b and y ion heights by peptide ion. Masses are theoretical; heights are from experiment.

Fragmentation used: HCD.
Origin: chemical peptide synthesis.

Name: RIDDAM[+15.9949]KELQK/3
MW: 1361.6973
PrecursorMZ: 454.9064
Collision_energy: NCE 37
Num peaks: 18
147.113 210 y1
259.153 20 y4^2
270.192 50 b2
275.171 60 y2
286.145 10 b5^2
385.219 270 b3
388.255 100 y3
396.718 10 y6^2
423.711 10 b7^2
432.236 20 y7^2
488.232 90 b8^2
500.246 999 b4
517.298 140 y4
544.774 30 b9^2
571.283 490 b5
645.393 120 y5
718.319 180 b6
846.414 20 b7

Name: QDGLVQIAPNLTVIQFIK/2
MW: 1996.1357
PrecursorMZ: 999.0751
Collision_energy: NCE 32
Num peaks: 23
147.113 60 y1
244.093 230 b2
260.197 60 y2
301.114 549 b3
407.265 110 y3
414.198 500 b4
513.267 250 b5
535.324 250 y4
586.856 30 y10^2
622.374 30 y11^2
641.325 160 b6
648.408 340 y5
747.476 120 y6
754.409 80 b7
825.446 70 b8
848.524 130 y7
961.608 60 y8
1075.651 50 y9
1172.704 999 y10
1243.741 869 y11
1356.825 320 y12
1484.884 280 y13
1583.952 130 y14

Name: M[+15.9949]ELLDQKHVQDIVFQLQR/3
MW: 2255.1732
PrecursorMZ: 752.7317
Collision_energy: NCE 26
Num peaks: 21
175.119 125 y1
277.085 500 b2
390.169 624 b3
503.253 125 b4
506.250 250 b8^2
555.784 125 b9^2
619.814 125 b10^2
677.327 375 b11^2
691.389 500 y5
691.881 125 y11^2
733.869 375 b12^2
783.403 250 b13^2
790.457 500 y6
819.957 375 y13^2
877.471 874 y14^2
903.541 250 y7
934.013 999 y15^2
990.555 749 y16^2
1018.568 250 y8
1146.627 375 y9
1245.695 125 y10

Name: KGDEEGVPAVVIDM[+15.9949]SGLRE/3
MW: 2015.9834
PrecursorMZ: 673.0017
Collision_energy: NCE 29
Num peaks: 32
148.060 250 y1
186.124 10 b2
301.151 20 b3
304.162 140 y2
354.671 40 y6^2
358.167 30 b7^2
406.693 160 b8^2
412.184 80 y7^2
417.246 60 y3
430.193 20 b4
442.211 180 b9^2
468.726 190 y8^2
474.267 230 y4
491.746 210 b10^2
518.261 120 y9^2
541.280 80 b11^2
559.236 30 b5
561.299 350 y5
616.257 60 b6
651.840 100 y12^2
655.335 20 b13^2
708.334 320 y6
715.326 789 b7
823.361 999 y7
883.416 859 b9
935.472 50 b18^2
936.445 709 y8
982.484 999 b10
1035.514 250 y9
1081.552 460 b11
1134.582 50 y10
1194.636 30 b12

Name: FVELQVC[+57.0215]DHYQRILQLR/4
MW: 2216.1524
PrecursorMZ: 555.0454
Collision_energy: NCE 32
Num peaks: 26
175.119 80 y1
247.144 350 b2
288.203 10 y2
376.187 70 b3
399.769 20 y6^2
409.575 20 y9^3
416.262 10 y3
447.918 10 y10^3
463.798 80 y7^2
489.271 20 b4
501.261 140 y11^3
529.346 30 y4
534.284 180 y12^3
545.330 140 y8^2
576.970 150 y13^3
613.859 619 y9^2
614.665 260 y14^3
642.430 20 y5
657.679 270 y15^3
671.373 250 y10^2
690.702 70 y16^3
751.388 999 y11^2
800.922 939 y12^2
864.952 519 y13^2
921.494 130 y14^2
986.015 20 y15^2

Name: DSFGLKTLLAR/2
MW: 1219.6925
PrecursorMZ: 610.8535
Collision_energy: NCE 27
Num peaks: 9
175.119 143 y1
407.156 428 b4
436.290 428 y8^2
509.824 856 y9^2
520.240 143 b5
553.340 999 y10^2
573.372 714 y5
701.467 714 y6
871.572 428 y8

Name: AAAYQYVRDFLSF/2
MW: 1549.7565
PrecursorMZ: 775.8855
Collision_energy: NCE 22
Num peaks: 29
143.081 70 b2
166.086 120 y1
214.119 160 b3
253.118 999 y2
366.202 160 y3
377.182 140 b4
505.241 140 b5
513.271 20 y4
519.754 110 b9^2
587.798 30 y9^2
593.288 420 b10^2
628.298 20 y5
649.830 480 b11^2
668.304 110 b6
669.330 120 y10^2
693.346 559 b12^2
704.848 50 y11^2
767.372 260 b7
784.399 230 y6
883.467 180 y7
923.473 90 b8
1038.500 120 b9
1046.531 290 y8
1174.589 230 y9
1185.569 410 b10
1298.653 629 b11
1337.652 50 y10
1385.685 40 b12
1408.690 20 y11

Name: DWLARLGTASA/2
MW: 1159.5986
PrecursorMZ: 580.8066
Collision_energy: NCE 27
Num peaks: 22
177.087 500 y2
248.124 70 y3
302.114 999 b2
349.172 40 y4
406.193 40 y5
415.198 190 b3
430.253 50 y9^2
457.248 60 b8^2
486.235 40 b4
492.767 80 b9^2
519.277 60 y6
523.293 20 y10^2
536.283 90 b10^2
642.336 120 b5
675.378 170 y7
746.416 719 y8
755.420 100 b6
812.441 110 b7
859.500 929 y9
913.489 160 b8
984.526 390 b9
1071.558 30 b10

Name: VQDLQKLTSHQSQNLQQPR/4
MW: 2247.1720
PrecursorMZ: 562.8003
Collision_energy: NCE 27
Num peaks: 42
136.589 10 y2^2
175.119 40 y1
228.134 250 b2
264.648 30 y4^2
272.172 270 y2
321.190 70 y5^2
343.161 50 b3
378.212 20 y6^2
400.230 490 y3
413.245 20 b7^2
426.898 20 b11^3
455.909 20 b12^3
456.245 50 b4
498.595 60 b13^3
528.289 999 y4
536.609 200 b14^3
549.786 40 y9^2
555.632 20 y14^3
574.304 80 b15^3
575.814 20 b10^2
584.304 50 b5
616.990 20 b16^3
618.316 20 y10^2
636.013 50 y16^3
639.844 30 b11^2
641.373 150 y5
659.676 20 b17^3
661.832 40 y11^2
674.356 609 y17^3
683.360 60 b12^2
712.355 220 y12^2
717.042 390 y18^3
747.389 260 b13^2
755.416 140 y6
768.898 90 y13^2
804.410 929 b14^2
825.483 20 b7
832.945 20 y14^2
860.952 140 b15^2
883.474 30 y7
924.982 30 b16^2
970.506 50 y8

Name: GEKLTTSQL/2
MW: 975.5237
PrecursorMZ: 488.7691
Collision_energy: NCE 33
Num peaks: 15
132.102 999 y1
187.071 310 b2
260.160 260 y2
315.166 180 b3
315.676 40 b6^2
347.193 110 y3
359.193 40 b7^2
428.250 500 b4
448.240 60 y4
529.298 440 b5
549.288 20 y5
630.346 440 b6
717.378 300 b7
790.467 220 y7
845.436 210 b8

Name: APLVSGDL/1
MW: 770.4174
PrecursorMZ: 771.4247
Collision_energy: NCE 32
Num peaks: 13
132.102 20 y1
169.097 440 b2
247.129 60 y2
282.181 999 b3
304.150 40 y3
381.250 440 b4
391.182 110 y4
468.282 140 b5
490.251 150 y5
525.303 50 b6
603.335 20 y6
640.330 160 b7
700.388 120 y7

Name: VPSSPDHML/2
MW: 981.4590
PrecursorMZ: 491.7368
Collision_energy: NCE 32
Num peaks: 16
132.102 100 y1
197.128 190 b2
263.142 130 y2
284.160 20 b3
306.644 40 y5^2
360.669 80 b7^2
371.193 20 b4
400.201 220 y3
442.203 999 y8^2
515.228 50 y4
583.272 60 b6
612.281 470 y5
699.313 390 y6
720.331 80 b7
786.345 659 y7
883.398 270 y8

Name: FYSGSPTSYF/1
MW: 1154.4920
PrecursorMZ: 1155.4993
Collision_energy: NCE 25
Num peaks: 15
311.139 20 b2
329.150 20 y2
398.171 30 b3
416.182 40 y3
517.229 40 y4
542.225 70 b5
614.282 999 y5
639.277 20 b6
701.314 80 y6
740.325 90 b7
758.336 40 y7
827.357 130 b8
845.368 90 y8
990.420 140 b9
1008.431 20 y9

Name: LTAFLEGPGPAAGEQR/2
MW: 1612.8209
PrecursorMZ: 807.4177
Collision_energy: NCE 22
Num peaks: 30
175.119 40 y1
215.139 20 b2
286.176 40 b3
303.178 70 y2
433.245 200 b4
470.236 20 y10^2
489.242 190 y4
534.757 20 y11^2
546.329 160 b5
560.279 100 y5
591.299 90 y12^2
664.833 170 y13^2
675.371 290 b6
700.352 180 y14^2
728.369 140 y7
732.393 240 b7
750.876 30 y15^2
785.390 50 y8
882.443 749 y9
886.467 70 b9
939.464 999 y10
1054.557 60 b11
1068.507 529 y11
1125.594 90 b12
1181.591 240 y12
1182.615 50 b13
1311.658 30 b14
1328.659 50 y13
1399.696 40 y14
1439.717 40 b15